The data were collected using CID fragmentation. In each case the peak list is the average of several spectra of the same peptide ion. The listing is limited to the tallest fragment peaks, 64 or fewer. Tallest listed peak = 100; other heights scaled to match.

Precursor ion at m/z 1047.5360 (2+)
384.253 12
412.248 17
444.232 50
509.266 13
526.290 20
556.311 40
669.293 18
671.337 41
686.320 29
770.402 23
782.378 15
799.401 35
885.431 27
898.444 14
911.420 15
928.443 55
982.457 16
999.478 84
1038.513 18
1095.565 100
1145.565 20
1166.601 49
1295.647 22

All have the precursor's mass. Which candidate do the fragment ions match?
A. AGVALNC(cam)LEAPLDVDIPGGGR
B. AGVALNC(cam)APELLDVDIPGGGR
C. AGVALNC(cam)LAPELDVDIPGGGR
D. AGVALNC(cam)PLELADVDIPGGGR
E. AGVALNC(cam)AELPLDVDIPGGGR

Selected: A, AGVALNC(cam)LEAPLDVDIPGGGR. Tally of matched b and y ions: 14 for A, 8 for B, 10 for C, 8 for D and 10 for E.

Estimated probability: 0.99
Annotated peaks: a5 at 384.253, b5 at 412.248, b6-NH3 at 509.266, b6 at 526.290, y6 at 556.311, b7-NH3 at 669.293, y7 at 671.337, b7 at 686.320, y8 at 770.402, b8-NH3 at 782.378, b8 at 799.401, y9 at 885.431, y17++ at 898.444, b9-NH3 at 911.420, b9 at 928.443, b10-NH3 at 982.457, b10 at 999.478, precursor-H2O++ at 1038.513, y11 at 1095.565, y12 at 1166.601, y13 at 1295.647